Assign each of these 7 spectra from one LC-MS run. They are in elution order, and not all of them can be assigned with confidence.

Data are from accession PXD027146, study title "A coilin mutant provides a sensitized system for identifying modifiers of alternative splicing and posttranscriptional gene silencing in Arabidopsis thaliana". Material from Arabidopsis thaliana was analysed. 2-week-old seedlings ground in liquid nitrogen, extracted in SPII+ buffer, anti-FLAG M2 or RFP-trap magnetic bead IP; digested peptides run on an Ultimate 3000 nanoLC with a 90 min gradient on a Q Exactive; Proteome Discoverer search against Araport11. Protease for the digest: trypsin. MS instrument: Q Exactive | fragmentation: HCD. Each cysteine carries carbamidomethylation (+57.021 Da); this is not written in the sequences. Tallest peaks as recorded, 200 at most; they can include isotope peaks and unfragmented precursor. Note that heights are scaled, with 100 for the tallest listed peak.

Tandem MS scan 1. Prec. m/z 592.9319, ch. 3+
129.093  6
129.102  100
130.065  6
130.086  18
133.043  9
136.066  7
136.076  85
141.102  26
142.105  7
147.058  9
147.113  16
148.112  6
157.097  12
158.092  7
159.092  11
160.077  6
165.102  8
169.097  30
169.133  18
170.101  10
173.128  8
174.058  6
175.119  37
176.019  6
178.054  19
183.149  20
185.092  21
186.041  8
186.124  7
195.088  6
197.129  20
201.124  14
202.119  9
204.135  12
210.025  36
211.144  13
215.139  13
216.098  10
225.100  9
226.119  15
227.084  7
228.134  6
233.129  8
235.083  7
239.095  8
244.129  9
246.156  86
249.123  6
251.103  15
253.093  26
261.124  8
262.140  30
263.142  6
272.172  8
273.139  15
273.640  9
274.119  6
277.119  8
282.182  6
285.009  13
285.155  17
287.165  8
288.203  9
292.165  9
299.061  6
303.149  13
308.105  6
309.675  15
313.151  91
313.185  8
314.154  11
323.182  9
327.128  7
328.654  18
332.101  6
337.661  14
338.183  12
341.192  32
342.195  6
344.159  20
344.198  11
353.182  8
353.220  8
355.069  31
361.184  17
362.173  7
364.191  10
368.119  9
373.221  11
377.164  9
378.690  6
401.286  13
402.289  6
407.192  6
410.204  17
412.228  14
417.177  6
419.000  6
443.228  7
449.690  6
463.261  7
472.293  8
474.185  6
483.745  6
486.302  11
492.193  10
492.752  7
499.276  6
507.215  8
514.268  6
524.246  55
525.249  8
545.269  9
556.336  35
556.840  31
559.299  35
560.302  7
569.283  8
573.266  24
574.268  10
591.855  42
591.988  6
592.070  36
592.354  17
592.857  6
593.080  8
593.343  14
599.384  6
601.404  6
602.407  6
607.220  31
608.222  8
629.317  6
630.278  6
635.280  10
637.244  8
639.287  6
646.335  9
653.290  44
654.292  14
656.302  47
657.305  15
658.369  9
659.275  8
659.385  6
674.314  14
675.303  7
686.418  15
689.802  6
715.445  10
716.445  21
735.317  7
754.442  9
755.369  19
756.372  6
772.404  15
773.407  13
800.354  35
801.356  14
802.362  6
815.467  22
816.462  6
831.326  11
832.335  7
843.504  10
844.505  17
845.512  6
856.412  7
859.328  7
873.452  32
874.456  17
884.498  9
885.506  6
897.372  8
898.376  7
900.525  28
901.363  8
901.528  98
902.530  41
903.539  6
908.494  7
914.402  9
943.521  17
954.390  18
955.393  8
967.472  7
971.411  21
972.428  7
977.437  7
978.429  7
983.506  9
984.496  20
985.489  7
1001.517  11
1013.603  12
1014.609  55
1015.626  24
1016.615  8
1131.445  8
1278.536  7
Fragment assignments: 133.04 [C(cam) immonium] | 136.08 [Y immonium] | 147.06 [a1] | 158.09 [y1-NH3] | 175.12 [y1] | 246.16 [y2] | 303.15 [b2] | 332.10 [int. CGN] | 344.16 [y3-NH3] | 344.20 [int. PVF] | 361.18 [y3] | 472.29 [int. KPVF] | 499.28 [b4] | 507.22 [y4-NH3] | 524.25 [y4] | 525.25 [y4 M+1] | 629.32 [b5-NH3] | 635.28 [y5-H2O] | 646.34 [b5] | 653.29 [y5] | 654.29 [y5 M+1] | 800.35 [y6] | 801.36 [y6 M+1] | 802.36 [y6 M+2] | 897.37 [y7-NH3] | 898.38 [y7-NH3 M+1] | 914.40 [y7] | 954.39 [y8-NH3] | 955.39 [y8-NH3 M+1] | 977.44 [b8] | 1131.45 [y9]
Sequence: (carb)-MKPVFCGNFEYDAR [0.70] / MK(carb)PVFCGNFEYDAR [0.15]
These differ only in where the modification sits.

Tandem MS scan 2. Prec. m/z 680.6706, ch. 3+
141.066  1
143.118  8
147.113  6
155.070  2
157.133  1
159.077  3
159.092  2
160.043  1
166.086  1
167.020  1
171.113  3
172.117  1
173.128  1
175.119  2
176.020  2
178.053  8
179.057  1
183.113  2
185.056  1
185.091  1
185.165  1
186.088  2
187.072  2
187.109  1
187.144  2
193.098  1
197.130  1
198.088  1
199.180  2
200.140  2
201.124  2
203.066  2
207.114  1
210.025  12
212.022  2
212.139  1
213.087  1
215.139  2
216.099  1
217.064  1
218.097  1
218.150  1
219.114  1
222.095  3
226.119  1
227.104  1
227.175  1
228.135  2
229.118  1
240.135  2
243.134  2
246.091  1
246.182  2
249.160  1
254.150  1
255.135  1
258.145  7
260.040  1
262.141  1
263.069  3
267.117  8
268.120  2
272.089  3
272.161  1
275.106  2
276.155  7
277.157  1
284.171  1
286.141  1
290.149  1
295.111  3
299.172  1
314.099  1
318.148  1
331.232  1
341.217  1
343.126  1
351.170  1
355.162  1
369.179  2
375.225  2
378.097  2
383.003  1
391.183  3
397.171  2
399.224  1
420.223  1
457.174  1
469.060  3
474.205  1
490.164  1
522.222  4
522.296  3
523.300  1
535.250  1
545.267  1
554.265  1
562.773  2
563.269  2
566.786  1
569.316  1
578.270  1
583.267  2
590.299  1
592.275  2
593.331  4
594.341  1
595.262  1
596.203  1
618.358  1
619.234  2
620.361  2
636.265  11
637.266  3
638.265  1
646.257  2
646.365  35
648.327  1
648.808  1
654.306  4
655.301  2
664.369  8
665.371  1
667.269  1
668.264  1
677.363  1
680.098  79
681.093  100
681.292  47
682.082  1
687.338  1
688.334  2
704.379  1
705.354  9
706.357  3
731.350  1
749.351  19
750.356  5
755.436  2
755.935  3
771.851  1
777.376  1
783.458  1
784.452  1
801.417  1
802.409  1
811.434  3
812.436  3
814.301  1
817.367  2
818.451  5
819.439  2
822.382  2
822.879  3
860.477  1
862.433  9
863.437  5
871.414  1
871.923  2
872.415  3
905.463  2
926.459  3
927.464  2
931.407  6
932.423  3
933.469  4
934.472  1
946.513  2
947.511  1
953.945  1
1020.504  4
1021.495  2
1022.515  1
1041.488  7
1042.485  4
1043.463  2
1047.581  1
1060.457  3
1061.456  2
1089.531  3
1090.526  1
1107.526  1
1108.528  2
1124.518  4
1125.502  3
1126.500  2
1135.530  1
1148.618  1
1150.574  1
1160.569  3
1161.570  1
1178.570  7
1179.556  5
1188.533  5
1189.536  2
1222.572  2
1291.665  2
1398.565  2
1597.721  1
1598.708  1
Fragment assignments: 147.11 [y1] | 254.15 [int. SAI-H2O] | 258.15 [y2-H2O] | 272.16 [int. SAI] | 276.16 [y2] | 277.16 [y2 M+1] | 286.14 [int. N(deam)GI] | 341.22 [int. ILN] | 391.18 [y3] | 399.22 [int. N(deam)GIL] | 420.22 [b3] | 474.21 [int. LNMD] | 490.16 [int. NMDE] | 522.22 [y4] | 535.25 [b4] | 545.27 [b10-H2O²⁺] | 554.27 [b10²⁺] | 592.28 [b5] | 619.23 [y5-NH3] | 636.27 [y5] | 637.27 [y5 M+1] | 638.27 [y5 M+2] | 677.36 [a6] | 687.34 [b6-H2O] | 688.33 [b6-NH3] | 705.35 [b6] | 706.36 [b6 M+1] | 731.35 [y6-H2O] | 749.35 [y6] | 750.36 [y6 M+1] | 801.42 [b7-NH3] | 818.45 [b7] | 862.43 [y7] | 863.44 [y7 M+1] | 905.46 [b8] | 933.47 [y8] | 934.47 [y8 M+1] | 1020.50 [b9] | 1089.53 [b10-H2O] | 1090.53 [b10-H2O M+1] | 1107.53 [b10] | 1108.53 [b10 M+1] | 1135.53 [y10] | 1150.57 [a11] | 1160.57 [b11-H2O] | 1161.57 [b11-H2O M+1] | 1178.57 [b11] | 1222.57 [y11] | 1291.67 [b12]
Sequence: KYQN(deam)GILSDSAILNMDEK [0.90] / KYQ(deam)NGILSDSAILNMDEK [0.05]
These differ only in where the modification sits.
Formula: C87H142N22O32S; Theoretical neutral mass: 2038.9881 Da; Explained intensity: 22%

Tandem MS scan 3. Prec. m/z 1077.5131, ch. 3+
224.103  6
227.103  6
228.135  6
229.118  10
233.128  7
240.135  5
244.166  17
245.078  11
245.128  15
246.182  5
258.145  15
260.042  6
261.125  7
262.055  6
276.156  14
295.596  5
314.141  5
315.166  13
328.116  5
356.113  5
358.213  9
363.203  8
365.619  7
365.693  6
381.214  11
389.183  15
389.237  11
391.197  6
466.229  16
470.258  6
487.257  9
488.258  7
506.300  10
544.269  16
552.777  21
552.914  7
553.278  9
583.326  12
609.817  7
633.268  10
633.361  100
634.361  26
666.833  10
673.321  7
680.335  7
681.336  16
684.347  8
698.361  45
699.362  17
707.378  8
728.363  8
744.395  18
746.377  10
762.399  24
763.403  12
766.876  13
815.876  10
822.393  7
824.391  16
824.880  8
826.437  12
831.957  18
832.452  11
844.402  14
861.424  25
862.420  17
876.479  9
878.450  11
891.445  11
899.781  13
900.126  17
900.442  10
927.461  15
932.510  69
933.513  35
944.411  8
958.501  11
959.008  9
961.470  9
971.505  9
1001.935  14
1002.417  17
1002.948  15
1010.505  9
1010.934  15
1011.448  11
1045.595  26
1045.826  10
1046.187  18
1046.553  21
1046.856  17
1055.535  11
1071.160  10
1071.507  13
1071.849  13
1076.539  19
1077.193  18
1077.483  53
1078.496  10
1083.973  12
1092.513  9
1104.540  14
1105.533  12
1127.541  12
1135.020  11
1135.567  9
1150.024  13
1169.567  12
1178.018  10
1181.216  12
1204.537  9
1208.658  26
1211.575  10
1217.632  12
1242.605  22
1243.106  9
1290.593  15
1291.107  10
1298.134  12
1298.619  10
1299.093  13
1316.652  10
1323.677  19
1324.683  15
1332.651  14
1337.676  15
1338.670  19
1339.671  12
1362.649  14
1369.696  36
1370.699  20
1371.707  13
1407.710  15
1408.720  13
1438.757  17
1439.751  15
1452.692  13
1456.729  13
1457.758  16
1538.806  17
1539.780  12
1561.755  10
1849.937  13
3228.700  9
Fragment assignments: 227.10 [int. EP] | 229.12 [int. LD] | 245.08 [int. ED] | 245.13 [int. PF] | 258.15 [y2-H2O] | 276.16 [y2] | 358.21 [int. PFI] | 389.24 [y3] | 487.26 [int. IEPF] | 544.27 [b9-NH3²⁺] | 552.78 [b9²⁺] | 553.28 [b9²⁺ M+1] | 583.33 [b5] | 633.36 [y5] | 634.36 [y5 M+1] | 666.83 [b11²⁺] | 681.34 [b6-NH3] | 698.36 [b6] | 699.36 [b6 M+1] | 744.40 [y6-H2O] | 762.40 [y6] | 763.40 [y6 M+1] | 766.88 [b13²⁺] | 815.88 [b14-NH3²⁺] | 824.39 [b14²⁺] | 844.40 [b7-NH3] | 861.42 [b7] | 862.42 [b7 M+1] | 932.51 [y8] | 933.51 [y8 M+1] | 944.41 [b16-H2O²⁺] | 971.51 [b8-H2O] | 1001.94 [b17-H2O²⁺] | 1002.42 [b17-NH3²⁺] | 1010.93 [b17²⁺] | 1045.60 [y9] | 1071.16 [parent-NH3³⁺] | 1083.97 [b18-NH3²⁺] | 1104.54 [b9] | 1208.66 [y10] | 1217.63 [b10] | 1323.68 [y11] | 1324.68 [y11 M+1] | 1332.65 [b11]
Sequence: QRQGLDYKDIDAEDEEDYLGIEPFIEK isolated at M+2 [0.99]
Formula: C142H214N34O52; Theoretical neutral mass: 3227.5146 Da; Explained intensity: 41%

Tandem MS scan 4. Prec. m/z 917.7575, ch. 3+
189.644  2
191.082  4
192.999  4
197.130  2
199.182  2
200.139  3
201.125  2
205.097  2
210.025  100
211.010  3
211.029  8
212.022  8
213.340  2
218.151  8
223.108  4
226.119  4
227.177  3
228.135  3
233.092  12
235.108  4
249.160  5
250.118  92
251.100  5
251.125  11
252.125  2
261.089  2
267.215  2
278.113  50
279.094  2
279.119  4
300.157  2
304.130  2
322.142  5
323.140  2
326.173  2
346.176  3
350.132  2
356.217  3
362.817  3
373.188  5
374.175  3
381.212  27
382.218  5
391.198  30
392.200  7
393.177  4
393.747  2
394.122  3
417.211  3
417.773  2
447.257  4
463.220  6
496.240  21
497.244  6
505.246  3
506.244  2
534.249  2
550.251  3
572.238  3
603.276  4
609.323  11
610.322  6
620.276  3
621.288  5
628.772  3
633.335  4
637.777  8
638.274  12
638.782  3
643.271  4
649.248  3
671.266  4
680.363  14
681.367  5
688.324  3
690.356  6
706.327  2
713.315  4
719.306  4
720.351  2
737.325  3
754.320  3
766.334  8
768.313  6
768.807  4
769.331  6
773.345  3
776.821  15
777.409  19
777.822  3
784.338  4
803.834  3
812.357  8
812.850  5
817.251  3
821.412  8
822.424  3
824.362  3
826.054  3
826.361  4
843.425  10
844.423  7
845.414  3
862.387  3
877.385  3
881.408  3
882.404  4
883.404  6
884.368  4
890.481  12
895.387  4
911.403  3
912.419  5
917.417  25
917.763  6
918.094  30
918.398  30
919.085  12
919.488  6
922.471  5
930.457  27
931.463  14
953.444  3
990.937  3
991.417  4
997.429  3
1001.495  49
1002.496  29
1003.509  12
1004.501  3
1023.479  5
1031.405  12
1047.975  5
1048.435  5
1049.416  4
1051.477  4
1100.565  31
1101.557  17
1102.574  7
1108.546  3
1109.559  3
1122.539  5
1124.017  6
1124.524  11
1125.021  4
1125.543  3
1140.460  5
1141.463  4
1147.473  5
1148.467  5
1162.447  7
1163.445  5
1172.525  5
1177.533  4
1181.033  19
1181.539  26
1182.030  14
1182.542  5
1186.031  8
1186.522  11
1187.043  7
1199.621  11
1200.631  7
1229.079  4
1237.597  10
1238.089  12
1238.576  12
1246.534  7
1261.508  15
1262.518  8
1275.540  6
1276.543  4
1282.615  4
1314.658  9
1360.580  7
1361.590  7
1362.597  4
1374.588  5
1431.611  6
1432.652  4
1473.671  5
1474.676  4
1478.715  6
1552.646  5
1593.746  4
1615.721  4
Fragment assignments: 200.14 [y2-H2O] | 201.13 [y2-NH3] | 218.15 [y2] | 228.14 [int. IN] | 235.11 [int. YA] | 250.12 [a2] | 251.13 [a2 M+1] | 252.13 [a2 M+2] | 261.09 [b2-NH3] | 278.11 [b2] | 279.12 [b2 M+1] | 300.16 [int. AID] | 304.13 [int. ASY-H2O] | 322.14 [int. ASY] | 350.13 [int. DYA] | 373.19 [b3-H2O] | 374.18 [b3-NH3] | 381.21 [y3] | 382.22 [y3 M+1] | 391.20 [b3] | 392.20 [b3 M+1] | 393.18 [int. ASYA] | 394.12 [int. DYD] | 463.22 [int. YAID] | 496.24 [y4] | 497.24 [y4 M+1] | 505.25 [b4] | 609.32 [y5] | 610.32 [y5 M+1] | 628.77 [b11-H2O²⁺] | 637.78 [b11²⁺] | 638.27 [b11²⁺ M+1] | 680.36 [y6] | 681.37 [y6 M+1] | 719.31 [b12²⁺] | 768.31 [b13-NH3²⁺] | 776.82 [b13²⁺] | 826.36 [b14²⁺] | 843.43 [y7] | 844.42 [y7 M+1] | 877.39 [b8-NH3] | 911.40 [b16²⁺] | 917.76 [parent³⁺] | 930.46 [y8] | 931.46 [y8 M+1] | 1001.50 [y9] | 1002.50 [y9 M+1] | 1100.57 [y10] | 1124.02 [y20²⁺] | 1124.52 [y20²⁺ M+1] | 1125.02 [y20²⁺ M+2] | 1172.53 [y21-NH3²⁺] | 1181.03 [y21²⁺] | 1181.54 [y21²⁺ M+1] | 1186.03 [b21²⁺] | 1186.52 [b21²⁺ M+1] | 1199.62 [y11] | 1200.63 [y11 M+1] | 1229.08 [y22-NH3²⁺] | 1314.66 [y12] | 1552.65 [b13]
Sequence: NYINGGQFDKDYDVVASYAIDYAK with a sodium ion in place of a proton (+21.982 Da) (unlocalised) [0.90]

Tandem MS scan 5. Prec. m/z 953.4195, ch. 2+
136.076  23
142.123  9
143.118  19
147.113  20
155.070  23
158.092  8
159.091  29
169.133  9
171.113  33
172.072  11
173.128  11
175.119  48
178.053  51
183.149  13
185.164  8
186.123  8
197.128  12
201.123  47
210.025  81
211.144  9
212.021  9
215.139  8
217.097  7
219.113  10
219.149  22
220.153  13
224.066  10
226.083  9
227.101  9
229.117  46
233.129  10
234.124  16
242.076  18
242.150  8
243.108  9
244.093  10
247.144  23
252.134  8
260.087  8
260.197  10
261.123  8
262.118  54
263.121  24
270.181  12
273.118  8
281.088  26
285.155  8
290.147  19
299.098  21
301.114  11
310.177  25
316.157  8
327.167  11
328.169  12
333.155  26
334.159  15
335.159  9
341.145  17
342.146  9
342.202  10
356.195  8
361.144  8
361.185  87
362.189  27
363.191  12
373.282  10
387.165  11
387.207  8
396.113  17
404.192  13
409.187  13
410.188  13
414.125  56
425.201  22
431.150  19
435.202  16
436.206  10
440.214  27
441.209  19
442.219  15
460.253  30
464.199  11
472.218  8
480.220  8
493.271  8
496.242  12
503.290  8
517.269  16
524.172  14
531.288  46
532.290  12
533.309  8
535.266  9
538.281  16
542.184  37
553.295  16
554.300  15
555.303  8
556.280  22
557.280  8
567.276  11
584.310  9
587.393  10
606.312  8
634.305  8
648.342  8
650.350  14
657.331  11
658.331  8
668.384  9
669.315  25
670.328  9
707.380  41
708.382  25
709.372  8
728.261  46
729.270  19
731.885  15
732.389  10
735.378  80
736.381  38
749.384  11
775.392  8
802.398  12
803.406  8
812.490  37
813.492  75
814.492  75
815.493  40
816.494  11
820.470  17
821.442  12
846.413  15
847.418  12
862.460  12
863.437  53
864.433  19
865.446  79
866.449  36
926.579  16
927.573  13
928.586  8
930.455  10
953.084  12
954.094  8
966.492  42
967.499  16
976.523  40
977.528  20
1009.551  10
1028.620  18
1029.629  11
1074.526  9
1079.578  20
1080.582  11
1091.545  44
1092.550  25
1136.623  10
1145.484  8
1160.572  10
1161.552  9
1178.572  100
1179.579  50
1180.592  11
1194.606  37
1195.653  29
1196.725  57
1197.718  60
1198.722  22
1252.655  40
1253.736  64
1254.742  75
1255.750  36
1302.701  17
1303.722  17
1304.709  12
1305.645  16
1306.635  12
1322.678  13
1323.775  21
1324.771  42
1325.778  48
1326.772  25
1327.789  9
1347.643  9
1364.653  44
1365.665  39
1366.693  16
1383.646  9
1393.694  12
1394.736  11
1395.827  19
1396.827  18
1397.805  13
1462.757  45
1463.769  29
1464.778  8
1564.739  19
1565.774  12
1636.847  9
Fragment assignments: no ion series assigned
Sequence: none found

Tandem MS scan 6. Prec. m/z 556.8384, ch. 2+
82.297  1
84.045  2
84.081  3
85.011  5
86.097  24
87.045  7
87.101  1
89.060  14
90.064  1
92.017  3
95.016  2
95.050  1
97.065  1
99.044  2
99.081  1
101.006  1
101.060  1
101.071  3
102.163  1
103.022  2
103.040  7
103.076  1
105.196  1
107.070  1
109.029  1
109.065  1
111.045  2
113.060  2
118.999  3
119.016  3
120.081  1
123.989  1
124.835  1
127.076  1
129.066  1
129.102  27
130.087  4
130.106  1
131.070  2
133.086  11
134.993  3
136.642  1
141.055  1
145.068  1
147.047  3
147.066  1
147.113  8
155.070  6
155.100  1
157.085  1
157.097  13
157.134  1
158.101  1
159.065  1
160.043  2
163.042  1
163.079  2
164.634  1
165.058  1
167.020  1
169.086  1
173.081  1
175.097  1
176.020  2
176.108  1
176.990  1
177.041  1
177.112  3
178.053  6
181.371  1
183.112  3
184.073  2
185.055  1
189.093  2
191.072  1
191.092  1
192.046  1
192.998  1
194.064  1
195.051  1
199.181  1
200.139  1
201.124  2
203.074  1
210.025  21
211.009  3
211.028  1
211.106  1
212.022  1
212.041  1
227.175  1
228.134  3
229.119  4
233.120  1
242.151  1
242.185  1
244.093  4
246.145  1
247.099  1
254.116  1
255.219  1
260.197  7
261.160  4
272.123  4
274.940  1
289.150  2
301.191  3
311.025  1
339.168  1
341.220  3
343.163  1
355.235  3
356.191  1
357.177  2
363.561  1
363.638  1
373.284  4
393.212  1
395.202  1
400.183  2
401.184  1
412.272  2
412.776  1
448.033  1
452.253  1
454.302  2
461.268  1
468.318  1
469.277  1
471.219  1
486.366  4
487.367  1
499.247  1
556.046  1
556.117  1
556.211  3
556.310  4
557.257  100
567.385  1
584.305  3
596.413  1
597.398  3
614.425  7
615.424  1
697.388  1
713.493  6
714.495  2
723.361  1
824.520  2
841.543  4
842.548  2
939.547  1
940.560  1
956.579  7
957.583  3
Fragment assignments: 84.05 [Q-NH3 immonium] | 84.08 [K-NH3 immonium] | 86.10 [L/I immonium] | 87.10 [L/I immonium M+1] | 101.07 [Q immonium] | 129.10 [a1] | 130.09 [y1-NH3] | 130.11 [a1 M+1] | 147.11 [y1] | 157.10 [b1] | 158.10 [b1 M+1] | 242.19 [y2-H2O] | 254.12 [b2-H2O] | 260.20 [y2] | 272.12 [b2] | 341.22 [int. VQL] | 343.16 [int. DQV] | 355.24 [int. QLL] | 356.19 [int. QVQ] | 373.28 [y3] | 400.18 [b3] | 401.18 [b3 M+1] | 454.30 [int. VQLL] | 468.32 [int. QLLL] | 469.28 [int. QVQL] | 471.22 [int. DQVQ] | 486.37 [y4] | 487.37 [y4 M+1] | 499.25 [b4] | 597.40 [y5-NH3] | 614.43 [y5] | 615.42 [y5 M+1] | 713.49 [y6] | 714.50 [y6 M+1] | 723.36 [b6-NH3] | 824.52 [y7-NH3] | 841.54 [y7] | 842.55 [y7 M+1] | 939.55 [y8-NH3] | 956.58 [y8] | 957.58 [y8 M+1]
Sequence: (carb)-LDQVQLLLK [0.90]
Formula: C50H89N13O15; Theoretical neutral mass: 1111.6601 Da; Explained intensity: 33%

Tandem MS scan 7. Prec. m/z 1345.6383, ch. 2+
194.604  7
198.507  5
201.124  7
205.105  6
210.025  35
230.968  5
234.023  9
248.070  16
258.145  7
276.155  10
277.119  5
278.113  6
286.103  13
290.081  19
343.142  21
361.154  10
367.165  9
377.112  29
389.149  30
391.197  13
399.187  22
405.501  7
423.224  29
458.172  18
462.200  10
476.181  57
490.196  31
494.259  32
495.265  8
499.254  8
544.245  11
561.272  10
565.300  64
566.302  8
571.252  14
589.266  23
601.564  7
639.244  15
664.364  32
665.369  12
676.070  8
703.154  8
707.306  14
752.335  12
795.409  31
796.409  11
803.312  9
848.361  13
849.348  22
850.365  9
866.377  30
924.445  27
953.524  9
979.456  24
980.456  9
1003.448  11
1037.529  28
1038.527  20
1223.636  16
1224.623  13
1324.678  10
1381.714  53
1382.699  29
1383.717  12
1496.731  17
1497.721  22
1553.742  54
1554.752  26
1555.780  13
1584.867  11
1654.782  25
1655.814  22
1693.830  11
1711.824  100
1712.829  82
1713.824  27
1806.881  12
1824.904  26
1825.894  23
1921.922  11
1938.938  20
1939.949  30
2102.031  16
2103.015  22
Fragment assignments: 201.12 [b2] | 248.07 [int. SC] | 258.15 [y2-H2O] | 276.16 [y2] | 277.12 [int. FE] | 278.11 [int. YN] | 290.08 [int. CE] | 343.14 [b3-H2O] | 361.15 [b3] | 377.11 [int. SCE] | 389.15 [int. CEV] | 391.20 [int. YNL] | 423.22 [y3] | 462.20 [a4] | 476.18 [int. SCEV] | 490.20 [b4] | 494.26 [y4] | 495.27 [y4 M+1] | 561.27 [a5] | 565.30 [y5] | 566.30 [y5 M+1] | 571.25 [b5-H2O] | 589.27 [b5] | 664.36 [y6] | 665.37 [y6 M+1] | 752.34 [b6] | 795.41 [y7] | 796.41 [y7 M+1] | 848.36 [b7-H2O] | 849.35 [b7-NH3] | 866.38 [b7] | 924.45 [y8] | 979.46 [b8] | 980.46 [b8 M+1] | 1037.53 [y9] | 1038.53 [y9 M+1] | 1223.64 [y11] | 1324.68 [y12] | 1381.71 [y13] | 1496.73 [y14] | 1497.72 [y14 M+1] | 1553.74 [y15] | 1554.75 [y15 M+1] | 1654.78 [y16] | 1693.83 [y17-H2O] | 1711.82 [y17] | 1712.83 [y17 M+1] | 1713.82 [y17 M+2] | 1806.88 [y18-H2O] | 1824.90 [y18] | 1825.89 [y18 M+1] | 1921.92 [y19-NH3] | 1938.94 [y19] | 1939.95 [y19 M+1] | 2102.03 [y20]
Sequence: ISCEVYNLGTGN(deam)GTSVLEMVAAFEK [0.95]
Formula: C116H184N28O41S2; Theoretical neutral mass: 2689.2615 Da; Explained intensity: 78%